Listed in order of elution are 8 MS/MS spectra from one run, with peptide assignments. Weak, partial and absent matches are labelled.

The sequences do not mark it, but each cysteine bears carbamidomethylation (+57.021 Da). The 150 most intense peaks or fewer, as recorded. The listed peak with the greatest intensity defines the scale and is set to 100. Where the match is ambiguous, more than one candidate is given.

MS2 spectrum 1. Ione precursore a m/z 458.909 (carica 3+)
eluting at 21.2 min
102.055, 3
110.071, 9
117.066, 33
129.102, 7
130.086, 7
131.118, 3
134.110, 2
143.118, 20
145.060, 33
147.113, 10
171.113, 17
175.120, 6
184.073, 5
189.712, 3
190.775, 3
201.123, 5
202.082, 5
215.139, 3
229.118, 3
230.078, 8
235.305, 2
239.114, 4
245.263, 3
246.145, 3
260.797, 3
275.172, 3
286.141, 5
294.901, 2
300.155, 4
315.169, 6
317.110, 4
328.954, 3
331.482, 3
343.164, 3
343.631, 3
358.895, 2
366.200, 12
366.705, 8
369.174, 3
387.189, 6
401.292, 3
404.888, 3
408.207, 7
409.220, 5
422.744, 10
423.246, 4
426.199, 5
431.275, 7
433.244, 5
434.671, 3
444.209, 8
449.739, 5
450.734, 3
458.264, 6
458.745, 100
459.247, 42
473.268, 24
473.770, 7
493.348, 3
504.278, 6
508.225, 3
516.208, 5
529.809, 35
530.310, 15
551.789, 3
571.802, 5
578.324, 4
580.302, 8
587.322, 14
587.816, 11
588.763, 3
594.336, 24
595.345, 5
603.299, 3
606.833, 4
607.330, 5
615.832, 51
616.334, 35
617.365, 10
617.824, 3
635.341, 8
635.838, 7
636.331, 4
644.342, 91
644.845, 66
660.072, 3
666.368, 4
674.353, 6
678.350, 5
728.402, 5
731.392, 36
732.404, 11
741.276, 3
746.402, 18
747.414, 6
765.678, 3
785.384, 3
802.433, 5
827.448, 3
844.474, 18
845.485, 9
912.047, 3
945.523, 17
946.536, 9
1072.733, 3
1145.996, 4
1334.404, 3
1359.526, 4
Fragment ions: 147.113 -> y1; 275.172 -> y2; 431.275 -> y3; 594.336 -> y4; 731.392 -> y5; 366.200 -> y5^2; 844.474 -> y6; 422.744 -> y6^2; 945.523 -> y7; 473.268 -> y7^2; 529.809 -> y8^2; 587.322 -> y9^2; 615.832 -> y10^2; 644.342 -> y11^2; 145.060 -> b2; 202.082 -> b3; 317.110 -> b4; 129.102 -> y1-H2O; 130.086 -> y1-NH3; 827.448 -> y6-NH3; 578.324 -> y9-H2O^2; 606.833 -> y10-H2O^2; 635.341 -> y11-H2O^2; 184.073 -> b3-H2O; 117.066 -> a2; 201.123 -> int(DL-CO); 215.139 -> int(LT); 229.118 -> int(DL); 230.078 -> int(GGD); 286.141 -> int(GDL); 387.189 -> int(GDLT); 110.071 -> imm. H; 366.705 -> y5^2+i; 423.246 -> y6^2+i; 473.770 -> y7^2+i; 530.310 -> y8^2+i; 595.345 -> y4+i; 607.330 -> y10-H2O^2+i; 616.334 -> y10^2+i; 635.838 -> y11-H2O^2+i; 644.845 -> y11^2+i; 845.485 -> y6+i
ID: SGGDLTLHYRQK, 99%
Taxon: Homo sapiens
Order not shown by the fragments: none

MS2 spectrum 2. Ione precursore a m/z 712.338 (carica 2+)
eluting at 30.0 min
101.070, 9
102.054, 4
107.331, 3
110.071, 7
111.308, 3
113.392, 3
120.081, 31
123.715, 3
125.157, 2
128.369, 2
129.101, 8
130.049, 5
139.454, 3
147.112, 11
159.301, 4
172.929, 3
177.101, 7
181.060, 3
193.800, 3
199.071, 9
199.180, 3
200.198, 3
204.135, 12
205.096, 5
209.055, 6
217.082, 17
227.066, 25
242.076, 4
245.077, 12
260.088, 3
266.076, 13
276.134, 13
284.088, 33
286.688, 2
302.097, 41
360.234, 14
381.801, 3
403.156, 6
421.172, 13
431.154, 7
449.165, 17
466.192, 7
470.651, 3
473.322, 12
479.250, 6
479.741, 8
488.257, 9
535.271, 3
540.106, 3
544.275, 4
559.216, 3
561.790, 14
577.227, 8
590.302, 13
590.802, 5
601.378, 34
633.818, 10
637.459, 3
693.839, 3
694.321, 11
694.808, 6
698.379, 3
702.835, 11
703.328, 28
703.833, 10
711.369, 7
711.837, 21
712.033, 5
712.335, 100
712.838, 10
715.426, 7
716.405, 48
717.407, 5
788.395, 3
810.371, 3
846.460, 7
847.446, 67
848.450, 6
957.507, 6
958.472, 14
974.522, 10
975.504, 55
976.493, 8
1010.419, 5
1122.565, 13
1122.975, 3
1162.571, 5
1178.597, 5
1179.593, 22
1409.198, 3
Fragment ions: 147.112 -> y1; 204.135 -> y2; 360.234 -> y3; 473.322 -> y4; 601.378 -> y5; 715.426 -> y6; 846.460 -> y7; 974.522 -> y8; 1178.597 -> y10; 129.101 -> y1-H2O; 957.507 -> y8-NH3; 479.250 -> y8-NH3^2; 703.328 -> p-H2O^2; 101.070 -> imm. Q; 120.081 -> imm. F; 703.833 -> p-H2O^2+i
ID: (carb)-DSGFQMNQLRGK, 99%
Taxon: Homo sapiens
Order not shown by the fragments: D1-S2, G3-F4

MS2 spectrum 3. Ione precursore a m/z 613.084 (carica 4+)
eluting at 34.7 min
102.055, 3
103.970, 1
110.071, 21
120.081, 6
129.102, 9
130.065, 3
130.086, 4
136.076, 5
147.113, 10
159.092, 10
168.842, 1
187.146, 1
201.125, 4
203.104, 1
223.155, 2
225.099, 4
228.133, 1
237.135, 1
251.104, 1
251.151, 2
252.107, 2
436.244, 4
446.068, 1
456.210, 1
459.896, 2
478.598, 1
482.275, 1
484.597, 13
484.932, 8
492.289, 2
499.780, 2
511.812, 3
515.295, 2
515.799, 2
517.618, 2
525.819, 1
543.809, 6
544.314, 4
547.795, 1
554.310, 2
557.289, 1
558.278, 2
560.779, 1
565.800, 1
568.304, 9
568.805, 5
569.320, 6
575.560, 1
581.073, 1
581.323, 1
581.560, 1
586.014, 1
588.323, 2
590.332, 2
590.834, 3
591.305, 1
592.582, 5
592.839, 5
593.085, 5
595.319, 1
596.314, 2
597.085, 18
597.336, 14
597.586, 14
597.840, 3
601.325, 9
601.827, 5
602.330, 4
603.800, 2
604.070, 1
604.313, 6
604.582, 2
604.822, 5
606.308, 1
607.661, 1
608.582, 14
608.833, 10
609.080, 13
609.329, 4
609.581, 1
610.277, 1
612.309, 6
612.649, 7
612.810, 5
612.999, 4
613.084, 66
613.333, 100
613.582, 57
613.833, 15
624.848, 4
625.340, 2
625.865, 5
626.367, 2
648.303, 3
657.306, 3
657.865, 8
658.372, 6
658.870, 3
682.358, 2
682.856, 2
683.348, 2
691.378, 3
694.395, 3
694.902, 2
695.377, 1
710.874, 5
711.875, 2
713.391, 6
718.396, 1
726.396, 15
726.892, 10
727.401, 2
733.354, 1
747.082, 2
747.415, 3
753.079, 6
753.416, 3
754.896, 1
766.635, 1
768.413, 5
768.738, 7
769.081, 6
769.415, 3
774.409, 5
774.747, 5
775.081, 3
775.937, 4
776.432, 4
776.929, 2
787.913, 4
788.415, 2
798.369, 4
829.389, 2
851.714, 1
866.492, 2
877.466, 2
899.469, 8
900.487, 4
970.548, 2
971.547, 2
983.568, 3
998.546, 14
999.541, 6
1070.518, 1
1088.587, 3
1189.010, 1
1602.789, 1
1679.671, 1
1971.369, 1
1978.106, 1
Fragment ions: 147.113 -> y1; 515.295 -> y9^2; 543.809 -> y10^2; 601.325 -> y11^2; 657.865 -> y12^2; 726.396 -> y13^2; 484.597 -> y13^3; 775.937 -> y14^2; 517.618 -> y14^3; 713.391 -> b6; 899.469 -> b7; 998.546 -> b8; 499.780 -> b8^2; 568.304 -> b9^2; 624.848 -> b10^2; 682.358 -> b11^2; 710.874 -> b12^2; 787.913 -> b14^2; 768.413 -> b20^3; 129.102 -> y1-H2O; 130.086 -> y1-NH3; 511.812 -> y10-CH4SO^2; 569.320 -> y11-CH4SO^2; 625.865 -> y12-CH4SO^2; 694.395 -> y13-CH4SO^2; 482.275 -> b4-H2O; 596.314 -> b5-H2O; 695.377 -> b6-H2O; 102.055 -> a1; 203.104 -> a2; 970.548 -> a8; 597.085 -> p-CH4SO^4; 608.582 -> p-H2O^4; 608.833 -> p-NH3^4; 613.084 -> p^4; 201.125 -> int(VT); 223.155 -> int(HL-CO); 237.135 -> int(VH); 251.151 -> int(HL); 110.071 -> imm. H; 159.092 -> imm. W; 484.932 -> y13^3+i; 515.799 -> y9^2+i; 544.314 -> y10^2+i; 568.805 -> b9^2+i; 597.336 -> p-CH4SO^4+i; 597.586 -> p-CH4SO^4+2i; 597.840 -> p-CH4SO^4+3i; 601.827 -> y11^2+i; 602.330 -> y11^2+2i; 609.080 -> p-NH3^4+i; 609.329 -> p-NH3^4+2i; 609.581 -> p-NH3^4+3i; 613.333 -> p^4+i; 613.582 -> p^4+2i; 613.833 -> p^4+3i; 626.367 -> y12-CH4SO^2+i; 658.372 -> y12^2+i; 658.870 -> y12^2+2i; 682.856 -> b11^2+i; 694.902 -> y13-CH4SO^2+i; 726.892 -> y13^2+i; 776.432 -> y14^2+i; 776.929 -> y14^2+2i; 788.415 -> b14^2+i; 971.547 -> a8+i; 999.541 -> b8+i
ID: ETLRNVWVHLDGPGVTRPM(ox)KK, 90%
Taxon: Homo sapiens
Order not shown by the fragments: E1-V6, P13-G14, V15-K20

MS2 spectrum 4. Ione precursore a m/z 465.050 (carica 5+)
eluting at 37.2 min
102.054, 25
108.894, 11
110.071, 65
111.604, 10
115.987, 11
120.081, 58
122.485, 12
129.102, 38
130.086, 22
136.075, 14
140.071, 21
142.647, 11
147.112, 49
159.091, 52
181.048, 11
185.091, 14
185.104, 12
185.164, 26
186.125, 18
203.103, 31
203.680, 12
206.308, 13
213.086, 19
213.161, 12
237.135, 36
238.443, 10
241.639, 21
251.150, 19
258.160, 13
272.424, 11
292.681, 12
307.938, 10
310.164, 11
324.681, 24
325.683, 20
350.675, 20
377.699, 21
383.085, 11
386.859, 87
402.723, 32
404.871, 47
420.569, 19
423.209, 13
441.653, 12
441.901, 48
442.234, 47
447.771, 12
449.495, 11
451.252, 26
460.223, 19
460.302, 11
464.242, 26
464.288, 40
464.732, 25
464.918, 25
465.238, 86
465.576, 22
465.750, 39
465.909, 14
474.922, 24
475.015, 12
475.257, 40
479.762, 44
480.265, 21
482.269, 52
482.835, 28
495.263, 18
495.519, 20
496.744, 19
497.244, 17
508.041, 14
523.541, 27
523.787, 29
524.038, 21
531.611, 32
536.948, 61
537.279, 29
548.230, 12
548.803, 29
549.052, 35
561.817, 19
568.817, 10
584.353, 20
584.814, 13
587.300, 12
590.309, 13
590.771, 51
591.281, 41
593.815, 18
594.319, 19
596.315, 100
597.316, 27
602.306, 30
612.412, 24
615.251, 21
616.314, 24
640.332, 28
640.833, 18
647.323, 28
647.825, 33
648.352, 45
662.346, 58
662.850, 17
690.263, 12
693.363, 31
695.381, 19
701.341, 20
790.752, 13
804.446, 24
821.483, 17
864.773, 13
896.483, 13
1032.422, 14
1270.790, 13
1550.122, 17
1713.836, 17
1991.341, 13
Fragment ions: 147.112 -> y1; 648.352 -> y5; 324.681 -> y5^2; 804.446 -> y7; 402.723 -> y7^2; 451.252 -> y8^2; 479.762 -> y9^2; 593.815 -> y11^2; 662.346 -> y12^2; 441.901 -> y12^3; 474.922 -> y13^3; 536.948 -> y14^3; 129.102 -> y1-H2O; 130.086 -> y1-NH3; 584.353 -> y5-CH4SO; 292.681 -> y5-CH4SO^2; 561.817 -> y11-CH4SO^2; 584.814 -> y11-H2O^2; 213.086 -> b2-H2O; 482.269 -> b4-H2O; 241.639 -> b4-H2O^2; 596.315 -> b5-H2O; 695.381 -> b6-H2O; 102.054 -> a1; 203.103 -> a2; 110.071 -> imm. H; 159.091 -> imm. W; 442.234 -> y12^3+i; 475.257 -> y13^3+i; 480.265 -> y9^2+i; 537.279 -> y14^3+i; 594.319 -> y11^2+i; 597.316 -> b5-H2O+i; 662.850 -> y12^2+i
ID: ETLRNVWVHLDGPGVTRPM(ox)K, 90%
Taxon: Homo sapiens
Order not shown by the fragments: E1-V6, L10-D11, G14-V15, T16-M19

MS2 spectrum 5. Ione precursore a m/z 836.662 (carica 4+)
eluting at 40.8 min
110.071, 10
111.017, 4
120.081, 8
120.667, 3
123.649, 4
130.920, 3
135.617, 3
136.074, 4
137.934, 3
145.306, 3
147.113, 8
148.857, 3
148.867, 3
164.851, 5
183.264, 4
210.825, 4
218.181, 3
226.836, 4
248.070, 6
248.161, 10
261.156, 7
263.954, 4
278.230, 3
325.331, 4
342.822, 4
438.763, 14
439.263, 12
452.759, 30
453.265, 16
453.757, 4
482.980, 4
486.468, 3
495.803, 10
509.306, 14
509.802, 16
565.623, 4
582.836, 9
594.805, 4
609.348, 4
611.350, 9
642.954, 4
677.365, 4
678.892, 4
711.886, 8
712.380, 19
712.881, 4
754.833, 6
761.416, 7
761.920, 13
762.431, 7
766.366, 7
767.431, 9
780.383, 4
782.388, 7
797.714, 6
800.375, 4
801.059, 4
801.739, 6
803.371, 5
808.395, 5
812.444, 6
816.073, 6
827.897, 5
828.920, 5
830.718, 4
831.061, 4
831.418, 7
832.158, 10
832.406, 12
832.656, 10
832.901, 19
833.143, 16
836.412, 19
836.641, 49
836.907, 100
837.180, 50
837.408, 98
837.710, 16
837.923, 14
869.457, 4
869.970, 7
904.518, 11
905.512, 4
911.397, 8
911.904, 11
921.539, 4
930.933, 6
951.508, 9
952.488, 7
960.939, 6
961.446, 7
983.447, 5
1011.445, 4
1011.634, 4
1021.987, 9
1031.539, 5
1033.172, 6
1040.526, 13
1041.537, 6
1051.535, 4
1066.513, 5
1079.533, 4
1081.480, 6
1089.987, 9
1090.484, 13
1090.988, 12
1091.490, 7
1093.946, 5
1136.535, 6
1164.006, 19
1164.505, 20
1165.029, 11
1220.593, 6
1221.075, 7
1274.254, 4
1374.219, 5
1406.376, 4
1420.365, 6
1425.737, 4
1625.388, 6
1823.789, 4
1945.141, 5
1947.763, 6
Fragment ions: 147.113 -> y1; 248.161 -> y2; 1040.526 -> y8; 803.371 -> y13^2; 911.397 -> y15^2; 960.939 -> y16^2; 1090.484 -> y19^2; 1164.006 -> y20^2; 904.518 -> b7; 452.759 -> b7^2; 509.306 -> b8^2; 582.836 -> b9^2; 611.350 -> b10^2; 712.380 -> b12^2; 761.920 -> b13^2; 812.444 -> b14^2; 1021.987 -> b18^2; 1066.513 -> b27^3; 1081.480 -> y19-H2O^2; 832.158 -> p-H2O^4; 832.406 -> p-NH3^4; 110.071 -> imm. H; 120.081 -> imm. F; 453.265 -> b7^2+i; 509.802 -> b8^2+i; 712.881 -> b12^2+i; 832.656 -> p-NH3^4+i; 832.901 -> p-NH3^4+2i; 911.904 -> y15^2+i; 961.446 -> y16^2+i; 1041.537 -> y8+i; 1090.988 -> y19^2+i; 1091.490 -> y19^2+2i; 1164.505 -> y20^2+i
ID: ILRQQQHLFGSN(deam)VTDCSGNFCLFRSETK, 50% / ILRQQQHLFGSNVTDCSGNFCLFRSETK via the M+1 peak, 40%
Taxon: Homo sapiens

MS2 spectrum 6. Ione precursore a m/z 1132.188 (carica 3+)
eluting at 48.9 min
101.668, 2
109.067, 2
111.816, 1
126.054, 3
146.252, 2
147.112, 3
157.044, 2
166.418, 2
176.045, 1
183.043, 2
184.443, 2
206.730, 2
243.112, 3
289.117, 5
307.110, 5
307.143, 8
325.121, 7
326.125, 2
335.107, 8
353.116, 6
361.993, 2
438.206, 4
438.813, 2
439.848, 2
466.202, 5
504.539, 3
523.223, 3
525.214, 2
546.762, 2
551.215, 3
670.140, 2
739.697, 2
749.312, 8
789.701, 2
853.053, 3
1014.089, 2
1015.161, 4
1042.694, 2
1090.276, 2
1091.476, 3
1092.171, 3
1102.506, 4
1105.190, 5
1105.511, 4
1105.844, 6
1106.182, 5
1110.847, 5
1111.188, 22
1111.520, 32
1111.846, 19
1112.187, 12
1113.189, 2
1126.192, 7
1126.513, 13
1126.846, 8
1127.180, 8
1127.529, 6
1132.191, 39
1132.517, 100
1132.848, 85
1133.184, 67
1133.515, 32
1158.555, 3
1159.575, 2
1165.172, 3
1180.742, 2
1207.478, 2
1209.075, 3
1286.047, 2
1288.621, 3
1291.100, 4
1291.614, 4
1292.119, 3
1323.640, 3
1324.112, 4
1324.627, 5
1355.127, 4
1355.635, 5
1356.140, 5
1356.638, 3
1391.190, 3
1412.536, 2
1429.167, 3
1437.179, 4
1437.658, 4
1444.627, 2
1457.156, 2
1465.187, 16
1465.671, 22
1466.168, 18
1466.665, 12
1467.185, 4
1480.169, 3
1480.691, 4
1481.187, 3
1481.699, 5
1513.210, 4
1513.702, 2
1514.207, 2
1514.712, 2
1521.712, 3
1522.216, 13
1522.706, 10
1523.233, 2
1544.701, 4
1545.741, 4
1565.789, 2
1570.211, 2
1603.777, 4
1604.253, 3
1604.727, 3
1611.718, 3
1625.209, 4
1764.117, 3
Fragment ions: 147.112 -> y1; 307.143 -> y2; 551.215 -> y4; 749.312 -> y6; 1209.075 -> y21^2; 1355.127 -> y23^2; 1465.187 -> y25^2; 1521.712 -> y26^2; 353.116 -> b2; 466.202 -> b3; 523.223 -> b4; 1323.640 -> b22^2; 1480.169 -> b25^2; 1544.701 -> b26^2; 1513.210 -> y26-NH3^2; 289.117 -> b2-CH4SO; 335.107 -> b2-H2O; 325.121 -> a2; 438.206 -> a3; 1110.847 -> p-CH4SO^3; 1126.192 -> p-H2O^3; 326.125 -> a2+i; 1355.635 -> y23^2+i; 1356.140 -> y23^2+2i; 1356.638 -> y23^2+3i; 1513.702 -> y26-NH3^2+i; 1514.207 -> y26-NH3^2+2i; 1514.712 -> y26-NH3^2+3i
ID: (ac)-M(ox)YLGYEYVTAIRNLREGTCPEAPTDECK, 90%
Taxon: Homo sapiens
Order not shown by the fragments: M1-Y2, E6-Y7, V8-A22, P23-T24

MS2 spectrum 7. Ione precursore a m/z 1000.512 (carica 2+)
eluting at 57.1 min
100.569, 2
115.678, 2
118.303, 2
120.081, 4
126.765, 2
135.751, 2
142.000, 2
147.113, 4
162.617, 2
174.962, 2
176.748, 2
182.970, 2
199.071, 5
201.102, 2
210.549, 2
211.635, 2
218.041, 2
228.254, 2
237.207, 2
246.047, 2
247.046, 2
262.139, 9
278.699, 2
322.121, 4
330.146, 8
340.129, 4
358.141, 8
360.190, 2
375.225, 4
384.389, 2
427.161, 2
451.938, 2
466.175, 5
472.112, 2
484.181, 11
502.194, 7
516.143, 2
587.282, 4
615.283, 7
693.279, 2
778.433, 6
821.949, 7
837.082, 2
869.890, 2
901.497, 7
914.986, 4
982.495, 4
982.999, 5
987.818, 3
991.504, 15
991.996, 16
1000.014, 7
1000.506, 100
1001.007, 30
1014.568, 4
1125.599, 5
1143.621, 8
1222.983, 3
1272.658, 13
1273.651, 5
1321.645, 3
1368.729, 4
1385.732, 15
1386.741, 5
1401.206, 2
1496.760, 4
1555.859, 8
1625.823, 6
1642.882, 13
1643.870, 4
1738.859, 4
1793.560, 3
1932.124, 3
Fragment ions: 147.113 -> y1; 262.139 -> y2; 375.225 -> y3; 901.497 -> y8; 1014.568 -> y9; 1143.621 -> y10; 1272.658 -> y11; 1385.732 -> y12; 1555.859 -> y14; 778.433 -> y14^2; 1642.882 -> y15; 821.949 -> y15^2; 914.986 -> y16^2; 358.141 -> b2; 502.194 -> b4; 615.283 -> b5; 1625.823 -> b14; 1738.859 -> b15; 1125.599 -> y10-H2O; 1368.729 -> y12-NH3; 340.129 -> b2-H2O; 427.161 -> b3-H2O; 484.181 -> b4-H2O; 330.146 -> a2; 587.282 -> a5; 991.504 -> p-H2O^2; 1000.506 -> p^2; 1001.007 -> p^2+i; 1273.651 -> y11+i; 1386.741 -> y12+i
ID: (ac)-EWSGLLEELARNGQIDK, 99%
Taxon: Homo sapiens
Order not shown by the fragments: A10-Q14

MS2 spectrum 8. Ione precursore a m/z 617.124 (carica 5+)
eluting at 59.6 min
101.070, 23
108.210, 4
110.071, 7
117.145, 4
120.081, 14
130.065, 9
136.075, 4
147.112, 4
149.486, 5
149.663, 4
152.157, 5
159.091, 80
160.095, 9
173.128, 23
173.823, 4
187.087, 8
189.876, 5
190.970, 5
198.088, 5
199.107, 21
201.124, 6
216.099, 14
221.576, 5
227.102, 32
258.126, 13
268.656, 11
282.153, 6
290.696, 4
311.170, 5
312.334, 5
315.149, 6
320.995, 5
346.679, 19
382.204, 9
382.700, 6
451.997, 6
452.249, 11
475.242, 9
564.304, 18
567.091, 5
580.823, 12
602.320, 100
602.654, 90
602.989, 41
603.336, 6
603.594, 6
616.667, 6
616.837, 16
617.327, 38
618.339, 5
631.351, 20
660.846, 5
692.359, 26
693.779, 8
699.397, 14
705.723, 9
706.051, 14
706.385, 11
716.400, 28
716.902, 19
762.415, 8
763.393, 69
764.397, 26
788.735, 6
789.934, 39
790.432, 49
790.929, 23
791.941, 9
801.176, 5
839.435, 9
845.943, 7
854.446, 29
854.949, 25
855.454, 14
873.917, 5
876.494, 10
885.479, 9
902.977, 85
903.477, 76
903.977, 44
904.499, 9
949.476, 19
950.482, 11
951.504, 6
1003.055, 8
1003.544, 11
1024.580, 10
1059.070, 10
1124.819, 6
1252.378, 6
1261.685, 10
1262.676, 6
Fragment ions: 147.112 -> y1; 876.494 -> y8; 580.823 -> y10^2; 1261.685 -> y11; 631.351 -> y11^2; 716.400 -> y13^2; 789.934 -> y14^2; 854.446 -> y15^2; 902.977 -> y16^2; 602.320 -> y16^3; 1003.055 -> y18^2; 564.304 -> b4; 692.359 -> b5; 346.679 -> b5^2; 763.393 -> b6; 382.204 -> b6^2; 949.476 -> b7; 475.242 -> b7^2; 845.943 -> y15-NH3^2; 699.397 -> b6-CH4SO; 885.479 -> b7-CH4SO; 173.128 -> int(SL-CO); 198.088 -> int(QS-H2O); 199.107 -> int(PE-CO); 201.124 -> int(SL); 216.099 -> int(QS); 227.102 -> int(PE); 258.126 -> int(AW); 315.149 -> int(WQ); 101.070 -> imm. Q; 110.071 -> imm. H; 120.081 -> imm. F; 159.091 -> imm. W; 160.095 -> imm. W+i; 602.654 -> y16^3+i; 602.989 -> y16^3+2i; 716.902 -> y13^2+i; 764.397 -> b6+i; 790.432 -> y14^2+i; 790.929 -> y14^2+2i; 854.949 -> y15^2+i; 855.454 -> y15^2+2i; 903.477 -> y16^2+i; 903.977 -> y16^2+2i; 950.482 -> b7+i
ID: M(ox)RFIQAWQSLPEFGITHFIARFQGGK, 99%
Taxon: Homo sapiens
Order not shown by the fragments: M1-I4, S9-L10, G14-I15, H17-F18, I19-G25

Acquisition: The sample comes from Homo sapiens. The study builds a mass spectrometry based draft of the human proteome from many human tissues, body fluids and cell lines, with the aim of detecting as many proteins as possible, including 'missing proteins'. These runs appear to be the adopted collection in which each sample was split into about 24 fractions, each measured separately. The digest was prepared with trypsin. Peptides were fragmented with HCD.